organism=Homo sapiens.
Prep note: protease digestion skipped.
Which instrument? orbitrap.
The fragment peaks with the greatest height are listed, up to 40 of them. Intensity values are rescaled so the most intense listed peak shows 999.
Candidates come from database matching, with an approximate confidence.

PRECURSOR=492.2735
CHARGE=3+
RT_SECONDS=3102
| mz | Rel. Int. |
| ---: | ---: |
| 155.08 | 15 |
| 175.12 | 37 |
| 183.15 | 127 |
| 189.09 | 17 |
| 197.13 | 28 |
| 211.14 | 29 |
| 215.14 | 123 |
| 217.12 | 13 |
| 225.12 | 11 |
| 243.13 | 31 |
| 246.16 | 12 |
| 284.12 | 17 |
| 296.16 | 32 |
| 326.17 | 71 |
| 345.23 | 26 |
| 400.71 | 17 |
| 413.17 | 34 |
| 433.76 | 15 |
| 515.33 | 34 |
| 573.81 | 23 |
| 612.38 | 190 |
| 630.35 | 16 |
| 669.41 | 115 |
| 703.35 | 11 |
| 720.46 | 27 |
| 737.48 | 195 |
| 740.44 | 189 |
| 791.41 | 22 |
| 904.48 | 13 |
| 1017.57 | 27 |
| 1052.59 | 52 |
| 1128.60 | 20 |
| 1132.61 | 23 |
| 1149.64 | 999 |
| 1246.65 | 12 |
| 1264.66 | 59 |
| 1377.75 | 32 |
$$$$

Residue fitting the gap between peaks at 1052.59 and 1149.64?
The spacing comes out at 97.05. That corresponds to proline (P), residue mass 97.05.

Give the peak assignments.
{"1149.64": "y10", "737.48": "y6", "183.15": "a2", "326.17": "b3", "1264.66": "y11", "1052.59": "y9", "175.12": "y1", "413.17": "int(PGEE)", "1377.75": "y12", "211.14": "b2", "720.46": "y6-17", "1132.61": "y10-17", "284.12": "int(PGE)", "433.76": "y7^2", "155.08": "int(PG)", "1246.65": "y11-18"}

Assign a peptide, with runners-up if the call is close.
PLDPGEEPPIVRR
Confidence in the match: confident, 99%

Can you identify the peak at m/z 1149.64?
The peak at m/z 1149.64 comes from y10, that is, the last 10 residues (PGEEPPIVRR), charge 1+.